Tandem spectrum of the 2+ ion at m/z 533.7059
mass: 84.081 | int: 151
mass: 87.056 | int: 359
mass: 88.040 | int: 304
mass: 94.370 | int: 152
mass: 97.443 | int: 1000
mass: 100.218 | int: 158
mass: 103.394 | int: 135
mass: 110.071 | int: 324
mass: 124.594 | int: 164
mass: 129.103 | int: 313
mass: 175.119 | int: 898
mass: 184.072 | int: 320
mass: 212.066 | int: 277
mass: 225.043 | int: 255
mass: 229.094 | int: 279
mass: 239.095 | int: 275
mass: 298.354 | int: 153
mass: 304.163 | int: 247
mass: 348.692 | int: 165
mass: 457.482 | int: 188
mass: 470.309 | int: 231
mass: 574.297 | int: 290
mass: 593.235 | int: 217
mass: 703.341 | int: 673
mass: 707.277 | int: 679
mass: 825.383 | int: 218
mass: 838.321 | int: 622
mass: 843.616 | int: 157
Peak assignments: 175.119 = y1 | 304.163 = y2 | 593.235 = y4 | 707.277 = y5 | 838.321 = y6 | 229.094 = b2 | 212.066 = b2-NH3 | 87.056 = a1
Ranked matches:
#1 NNMNC[Carbamidomethyl]EER	0.99
Matched intensity: 39%; Neutral mass: 1065.397 Da; Residues whose order the peaks leave open: C5-E6

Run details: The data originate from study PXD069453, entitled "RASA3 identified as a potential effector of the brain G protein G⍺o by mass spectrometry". Sample: Mus musculus. Protease for the digest: trypsin. Peptides were fragmented with HCD and the spectra were recorded on Q Exactive Plus.